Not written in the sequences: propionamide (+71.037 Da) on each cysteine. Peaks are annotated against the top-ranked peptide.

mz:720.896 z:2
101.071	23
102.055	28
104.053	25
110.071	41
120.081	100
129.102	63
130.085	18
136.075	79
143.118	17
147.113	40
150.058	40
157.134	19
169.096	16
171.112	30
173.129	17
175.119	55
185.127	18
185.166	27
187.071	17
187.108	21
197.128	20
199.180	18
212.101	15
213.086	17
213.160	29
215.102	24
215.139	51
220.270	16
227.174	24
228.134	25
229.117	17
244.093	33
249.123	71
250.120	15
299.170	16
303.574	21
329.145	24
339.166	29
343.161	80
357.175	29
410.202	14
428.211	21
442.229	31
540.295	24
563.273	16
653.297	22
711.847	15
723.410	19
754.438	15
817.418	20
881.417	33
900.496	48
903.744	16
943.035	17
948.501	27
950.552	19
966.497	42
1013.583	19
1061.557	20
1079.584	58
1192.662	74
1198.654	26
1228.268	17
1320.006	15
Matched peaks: 1192.662 -> b11+ | 249.123 -> y2+ | 1079.584 -> b10+ | 215.139 -> a2+ | 900.496 -> y8+ | 966.497 -> b9+ | 150.058 -> y1+ | 357.175 -> b3+ | 339.166 -> b3-H2O+ | 102.055 -> a1+ | 948.501 -> b9-H2O+ | 1198.654 -> y11+ | 104.053 -> M immonium | 540.295 -> b10++ | 428.211 -> b4+ | 1061.557 -> b10-H2O+ | 1013.583 -> y9+ | 299.170 -> internal LNA | 410.202 -> b4-H2O+
Matches:
1) ELNALGRPDILVM, 99%
Formula: C63H109N17O19S | Monoisotopic mass: 1439.7806 Da | Protein: Methylmalonyl-CoA mutase, mitochondrial (MMUT, Q9GK13) | Location: 688-700 | Organism: Bos taurus | Residues the ladder does not order: E1-L2, G6-D9

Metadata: The biological material was derived from Bos taurus. Sample details: strain: German Holstein; material: kidney cortex and medulla; medium: total mixed ration, 15% crude protein. Proteins were digested with trypsin. Mass spectrometer: Q Exactive HF.